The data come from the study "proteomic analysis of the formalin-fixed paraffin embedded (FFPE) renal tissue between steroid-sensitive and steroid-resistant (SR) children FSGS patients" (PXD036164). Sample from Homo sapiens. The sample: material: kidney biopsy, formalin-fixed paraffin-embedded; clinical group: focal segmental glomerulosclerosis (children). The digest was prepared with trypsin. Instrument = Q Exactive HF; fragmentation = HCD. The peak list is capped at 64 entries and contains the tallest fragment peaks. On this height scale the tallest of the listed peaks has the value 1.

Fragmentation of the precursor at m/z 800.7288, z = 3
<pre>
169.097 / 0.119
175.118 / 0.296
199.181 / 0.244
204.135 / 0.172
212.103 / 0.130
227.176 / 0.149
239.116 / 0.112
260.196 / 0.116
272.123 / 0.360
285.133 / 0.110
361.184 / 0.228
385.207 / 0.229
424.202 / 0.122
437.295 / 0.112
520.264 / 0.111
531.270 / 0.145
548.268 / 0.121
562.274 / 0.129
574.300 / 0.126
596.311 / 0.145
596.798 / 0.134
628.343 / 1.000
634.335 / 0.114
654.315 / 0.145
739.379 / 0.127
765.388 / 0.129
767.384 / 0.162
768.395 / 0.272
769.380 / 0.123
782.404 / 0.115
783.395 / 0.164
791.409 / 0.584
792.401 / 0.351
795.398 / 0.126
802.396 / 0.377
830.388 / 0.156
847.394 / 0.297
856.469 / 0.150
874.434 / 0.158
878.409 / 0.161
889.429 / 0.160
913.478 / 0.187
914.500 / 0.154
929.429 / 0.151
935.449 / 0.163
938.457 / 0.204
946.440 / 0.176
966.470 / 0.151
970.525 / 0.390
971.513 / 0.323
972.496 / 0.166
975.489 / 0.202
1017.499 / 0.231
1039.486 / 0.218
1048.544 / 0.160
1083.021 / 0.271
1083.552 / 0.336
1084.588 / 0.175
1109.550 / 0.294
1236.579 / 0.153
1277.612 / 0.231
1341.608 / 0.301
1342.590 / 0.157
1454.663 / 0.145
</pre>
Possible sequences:
- K(+27.99)DLYANNVLSGGTTM(+15.99)YPGIADR (0.85)
- something else (0.15)
Modified residues: formylation on K1 and oxidation on M15 | Chemical formula: C103H162N28O36S | Precursor mass error: +9.1 ppm | Bond coverage: 12 of 21 | Precursor neutral mass: 2399.165 Da | Residues the ladder does not order: K1-D2, A5-N7, V8-L9, S10-T13, G18-I19, A20-D21
Annotation:
ion	m/z
y1	175.118
b2	272.123
y3	361.184
b3	385.207
b7++	424.202
b4	548.268
y6	628.343
y15-H2O++	768.395
y7	791.409
b7	847.394
b16-NH3++	878.409
b8-NH3	929.429
b17++	935.449
y8	938.457
y9-CH4SO	975.489
y9	1039.486
y12-H2O	1236.579
y13-CH4SO	1277.612
y13	1341.608